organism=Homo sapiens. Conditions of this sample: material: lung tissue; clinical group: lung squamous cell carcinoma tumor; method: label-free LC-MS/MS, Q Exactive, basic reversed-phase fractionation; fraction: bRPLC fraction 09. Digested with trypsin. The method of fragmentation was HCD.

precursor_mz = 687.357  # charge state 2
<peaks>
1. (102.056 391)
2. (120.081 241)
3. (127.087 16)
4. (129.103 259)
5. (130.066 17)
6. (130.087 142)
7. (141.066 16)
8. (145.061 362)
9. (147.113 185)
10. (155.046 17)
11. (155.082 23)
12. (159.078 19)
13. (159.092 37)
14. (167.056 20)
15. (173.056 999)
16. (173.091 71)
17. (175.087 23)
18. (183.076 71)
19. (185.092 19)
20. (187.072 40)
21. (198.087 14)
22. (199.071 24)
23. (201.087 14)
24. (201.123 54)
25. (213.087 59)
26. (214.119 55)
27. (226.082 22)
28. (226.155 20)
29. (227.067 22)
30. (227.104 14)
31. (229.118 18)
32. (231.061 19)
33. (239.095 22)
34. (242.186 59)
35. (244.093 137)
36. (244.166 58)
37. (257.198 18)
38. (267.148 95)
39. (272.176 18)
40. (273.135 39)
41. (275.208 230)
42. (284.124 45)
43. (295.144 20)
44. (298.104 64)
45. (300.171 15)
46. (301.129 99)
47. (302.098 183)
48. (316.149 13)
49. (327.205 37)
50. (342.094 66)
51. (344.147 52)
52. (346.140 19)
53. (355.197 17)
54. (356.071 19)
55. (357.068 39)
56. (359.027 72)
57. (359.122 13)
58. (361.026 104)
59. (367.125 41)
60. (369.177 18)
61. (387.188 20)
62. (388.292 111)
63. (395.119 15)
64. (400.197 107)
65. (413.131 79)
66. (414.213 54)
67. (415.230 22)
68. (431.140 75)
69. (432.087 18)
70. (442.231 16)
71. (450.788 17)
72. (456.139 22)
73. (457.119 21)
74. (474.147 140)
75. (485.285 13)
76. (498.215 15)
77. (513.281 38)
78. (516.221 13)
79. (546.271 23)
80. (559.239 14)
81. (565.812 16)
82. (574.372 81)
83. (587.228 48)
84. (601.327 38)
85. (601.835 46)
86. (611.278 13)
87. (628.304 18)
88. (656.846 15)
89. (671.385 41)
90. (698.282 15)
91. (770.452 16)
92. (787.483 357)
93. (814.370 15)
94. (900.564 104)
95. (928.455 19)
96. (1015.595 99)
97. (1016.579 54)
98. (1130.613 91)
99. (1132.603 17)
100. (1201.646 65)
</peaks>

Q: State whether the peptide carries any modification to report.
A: Yes, it bears carbamylation on the N-terminus.

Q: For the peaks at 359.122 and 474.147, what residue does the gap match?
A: The distance between the peaks is 115.025, which fits the residue mass of aspartate (D), 115.027.

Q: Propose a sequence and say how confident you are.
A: [Carbamyl]-EADDIVNWLKK, probability 99%

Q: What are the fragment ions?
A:
b1: 173.056
E immonium: 102.056
a1: 145.061
y6: 787.483
y1-18: 129.103
y2: 275.208
y1: 147.113
internal ADD: 302.098
y1-17: 130.087
b4: 474.147
b2: 244.093
y3: 388.292
internal VNW: 400.197
y7: 900.564
internal NW: 301.129
y8: 1015.595
y9: 1130.613
y4: 574.372
y10: 1201.646
internal LK: 242.186
internal VN: 214.119
internal DI-28: 201.123
internal NWL: 414.213
internal DDI: 344.147
b5: 587.228
y10^2 iso1: 601.835
y5-17: 671.385
internal AD: 187.072
internal NW-28: 273.135
internal IVNW: 513.281
y10^2: 601.327
internal IVN: 327.205
W immonium: 159.092
b2-18: 226.082
b4-18: 456.139
internal AD-28: 159.078
internal DD: 231.061
internal DI: 229.118
y2-18: 257.198
internal WL-28: 272.176
y7^2: 450.788
y9^2: 565.812
y6-17: 770.452
internal DIVN: 442.231
internal WL: 300.171
a5: 559.239
b3: 359.122

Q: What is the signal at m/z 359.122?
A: m/z 359.122 is identified as b3, representing the first 3 residues (EAD), charge 1+.

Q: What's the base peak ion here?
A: Peak at m/z 173.056, assigned b1: the first residue (E), charge 1+.

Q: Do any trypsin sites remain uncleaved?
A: The sequence shows 1: after K10.